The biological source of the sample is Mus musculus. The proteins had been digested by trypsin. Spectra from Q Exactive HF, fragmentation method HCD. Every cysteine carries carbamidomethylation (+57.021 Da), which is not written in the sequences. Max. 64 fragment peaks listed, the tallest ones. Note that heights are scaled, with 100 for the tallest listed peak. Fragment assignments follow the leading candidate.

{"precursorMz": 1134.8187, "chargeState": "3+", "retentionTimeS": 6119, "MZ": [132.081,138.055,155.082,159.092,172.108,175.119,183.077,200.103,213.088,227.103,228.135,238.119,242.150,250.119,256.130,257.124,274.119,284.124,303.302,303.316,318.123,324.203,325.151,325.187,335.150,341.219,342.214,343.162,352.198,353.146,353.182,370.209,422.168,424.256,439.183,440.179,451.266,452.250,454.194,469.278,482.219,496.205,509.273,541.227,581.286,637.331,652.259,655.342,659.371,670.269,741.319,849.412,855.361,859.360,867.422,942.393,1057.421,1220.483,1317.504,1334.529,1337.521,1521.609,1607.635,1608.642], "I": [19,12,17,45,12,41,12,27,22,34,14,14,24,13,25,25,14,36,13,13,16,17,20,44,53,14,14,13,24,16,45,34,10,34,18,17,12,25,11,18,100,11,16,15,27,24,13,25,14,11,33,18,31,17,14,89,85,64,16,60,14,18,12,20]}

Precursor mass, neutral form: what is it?
3401.434 Da, obtained as 3 × (m/z − 1.00728).

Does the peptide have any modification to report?
No modifications to list.

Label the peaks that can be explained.
y1 = 175.12, y2 = 335.15, y3 = 482.22, y4 = 581.29, y5 = 741.32, y6 = 855.36, y7 = 942.39, y8 = 1057.42, y9 = 1220.48, y10 = 1334.53, y12 = 1607.64, b2 = 200.10, b3 = 257.12, b4 = 370.21, b5 = 469.28, b7 = 655.34, b9 = 867.42, y2-NH3 = 318.12, y10-NH3 = 1317.50, b2-NH3 = 183.08, b4-H2O = 352.20, b4-NH3 = 353.18, b5-H2O = 451.27, b5-NH3 = 452.25, b6-NH3 = 509.27, b7-H2O = 637.33, b9-H2O = 849.41, a2 = 172.11, a4 = 342.21, int. PG = 155.08, int. PD = 213.09, int. EP = 227.10, int. PGT-H2O = 238.12, int. AGL = 242.15, int. PGT = 256.13, int. SW = 274.12, int. GEP = 284.12, int. AGLV = 341.22, int. SPGT = 343.16, int. EPDP = 439.18, int. PDPEG = 496.21, imm(W) = 159.09, y12 M+1 = 1608.64

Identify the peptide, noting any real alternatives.
QAGLVGEPDPEGSSPGTSESWNYDSNCVFCR, probability 99%

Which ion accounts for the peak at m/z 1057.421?
Ion y8 is the peak at m/z 1057.421: the last 8 residues (DSNCVFCR), charge 1+.

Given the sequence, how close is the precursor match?
The mass error is +4.2 ppm, as the calculated m/z is 1134.8140.

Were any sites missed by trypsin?
Missed cleavages: none.

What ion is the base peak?
The peak at m/z 482.219 comes from y3, that is, the last 3 residues (FCR), charge 1+.